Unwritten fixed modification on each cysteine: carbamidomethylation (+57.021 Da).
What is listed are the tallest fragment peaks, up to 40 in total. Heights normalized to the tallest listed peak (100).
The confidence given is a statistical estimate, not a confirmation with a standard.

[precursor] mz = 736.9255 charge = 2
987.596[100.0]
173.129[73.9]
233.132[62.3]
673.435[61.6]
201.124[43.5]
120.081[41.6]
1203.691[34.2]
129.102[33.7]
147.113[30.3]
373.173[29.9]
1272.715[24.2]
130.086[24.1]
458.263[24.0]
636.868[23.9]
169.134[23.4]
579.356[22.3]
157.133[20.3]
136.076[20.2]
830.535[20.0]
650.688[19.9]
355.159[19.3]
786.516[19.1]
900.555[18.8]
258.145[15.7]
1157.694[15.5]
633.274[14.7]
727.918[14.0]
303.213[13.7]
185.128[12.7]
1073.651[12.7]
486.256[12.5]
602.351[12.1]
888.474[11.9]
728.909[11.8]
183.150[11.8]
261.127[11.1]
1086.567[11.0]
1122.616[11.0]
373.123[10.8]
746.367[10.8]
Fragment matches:
y1 +K 147.11
y2 +R 303.21
y6 673.44
y7 +I 786.52
y8 +N 900.56
y9 +S 987.60
y11 +GI 1157.69
y11^2+ 579.36
y12 +D 1272.72
y12^2+ 636.87
b2 +SL 201.12
b4 +DG 373.17
b5 +I 486.26
y1-H2O 129.10
y1-NH3 130.09
b4-H2O 355.16
a2 173.13
a5 458.26
precursor-H2O^2+ 727.92
GIS internal 258.15
Peptide candidates:
1) SLDGISNIGSIIRK (very high, 99%)
Modifications: none
Formula: C63H113N19O21
Theoretical neutral mass: 1471.8358 Da
Precursor error: +0.4 ppm
Protein: Phospholipid scramblase 4 (PLSCR4, Q9NRQ2)
Position in protein: 265-278
Species: Homo sapiens
Neutral mass: 1471.836 Da
Stretches of unproven order: S1-L2, G9-I12

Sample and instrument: In terms of species, the sample is from Homo sapiens. Sample details: method: Q Exactive, LC-MS/MS. Digested with trypsin. The technique used to fragment the peptides was HCD.